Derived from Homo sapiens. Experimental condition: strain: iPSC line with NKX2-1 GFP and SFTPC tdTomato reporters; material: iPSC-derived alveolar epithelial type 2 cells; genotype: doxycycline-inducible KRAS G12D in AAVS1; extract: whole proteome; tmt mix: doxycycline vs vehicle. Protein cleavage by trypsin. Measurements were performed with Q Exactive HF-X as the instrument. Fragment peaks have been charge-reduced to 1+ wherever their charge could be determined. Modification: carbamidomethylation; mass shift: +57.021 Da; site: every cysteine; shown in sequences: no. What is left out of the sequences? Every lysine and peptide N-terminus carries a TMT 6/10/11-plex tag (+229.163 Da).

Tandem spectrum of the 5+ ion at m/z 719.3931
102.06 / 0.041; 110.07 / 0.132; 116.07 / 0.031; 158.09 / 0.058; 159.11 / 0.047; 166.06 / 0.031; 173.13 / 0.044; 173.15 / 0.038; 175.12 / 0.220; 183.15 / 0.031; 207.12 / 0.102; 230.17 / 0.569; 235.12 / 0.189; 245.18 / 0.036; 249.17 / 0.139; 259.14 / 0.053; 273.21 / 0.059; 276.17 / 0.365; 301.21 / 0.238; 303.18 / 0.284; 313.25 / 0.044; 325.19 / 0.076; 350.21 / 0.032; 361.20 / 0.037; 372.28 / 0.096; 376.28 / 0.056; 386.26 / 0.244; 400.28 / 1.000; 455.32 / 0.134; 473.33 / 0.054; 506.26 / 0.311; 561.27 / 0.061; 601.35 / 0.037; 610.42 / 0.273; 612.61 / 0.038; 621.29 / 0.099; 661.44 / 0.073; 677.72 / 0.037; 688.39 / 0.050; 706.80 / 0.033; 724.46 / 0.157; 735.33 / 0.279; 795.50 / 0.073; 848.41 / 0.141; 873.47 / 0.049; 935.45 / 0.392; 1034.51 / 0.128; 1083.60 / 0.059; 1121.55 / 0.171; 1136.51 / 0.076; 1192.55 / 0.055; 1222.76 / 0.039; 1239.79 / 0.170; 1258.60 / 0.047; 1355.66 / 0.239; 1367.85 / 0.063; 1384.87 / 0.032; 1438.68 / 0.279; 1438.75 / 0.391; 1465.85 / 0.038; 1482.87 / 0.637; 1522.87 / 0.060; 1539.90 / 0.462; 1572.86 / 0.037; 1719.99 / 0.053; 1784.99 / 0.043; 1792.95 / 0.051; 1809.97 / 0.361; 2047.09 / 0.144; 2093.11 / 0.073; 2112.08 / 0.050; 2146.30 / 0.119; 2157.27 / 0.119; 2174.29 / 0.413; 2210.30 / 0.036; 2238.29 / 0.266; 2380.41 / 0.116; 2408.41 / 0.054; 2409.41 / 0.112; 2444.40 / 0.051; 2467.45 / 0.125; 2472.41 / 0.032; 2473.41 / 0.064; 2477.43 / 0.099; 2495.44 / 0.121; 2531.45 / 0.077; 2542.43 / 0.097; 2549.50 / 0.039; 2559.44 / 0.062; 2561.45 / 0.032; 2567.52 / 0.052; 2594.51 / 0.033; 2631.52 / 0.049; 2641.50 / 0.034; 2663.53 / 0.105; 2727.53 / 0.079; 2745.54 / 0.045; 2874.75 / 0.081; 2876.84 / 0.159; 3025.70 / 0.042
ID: AVPLNASKQDGPM[Oxidation]PKPHSVSLNDTETR [0.99]
Molecular formula: C146[13C]12H261N40[15N]3O49S
Error: +0.1 ppm
Protein: Vesicle-associated membrane protein-associated protein A (VAPA, Q9P0L0)
Residues: 147-173
Species: Homo sapiens
Measured neutral mass: 3591.929 Da
Identified fragments: 175.12: y1, 276.17: y2, 506.26: y4, 621.29: y5, 735.33: y6, 848.41: y7, 935.45: y8, 1034.51: y9, 1121.55: y10, 561.27: y10++, 1258.60: y11, 1355.66: y12, 1809.97: y14, 301.21: b1, 400.28: b2, 610.42: b4, 724.46: b5, 795.50: b6, 1239.79: b8, 1367.85: b9, 1482.87: b10, 1539.90: b11, 2238.29: b15, 2472.41: b17, 2559.44: b18, 2745.54: b20, 158.09: y1-NH3, 259.14: y2-NH3, 1792.95: y14-NH3, 2047.09: y17-CH4SO, 1222.76: b8-NH3, 1465.85: b10-NH3, 1522.87: b11-NH3, 1719.99: b13-CH4SO, 2174.29: b15-CH4SO, 2408.41: b17-CH4SO, 2495.44: b18-CH4SO, 2542.43: b18-NH3, 2594.51: b19-CH4SO, 2641.50: b19-NH3, 2727.53: b20-H2O, 273.21: a1, 372.28: a2, 2210.30: a15, 2444.40: a17, 2531.45: a18, 207.12: int(PH-CO), 235.12: int(PH), 325.19: int(PLN), 455.32: int(PK), 601.35: int(KQD), 688.39: int(SKQD), 102.06: immonium E, 110.07: immonium H, 230.17: intact tag, 2409.41: b17-CH4SO isotope, 2473.41: b17 isotope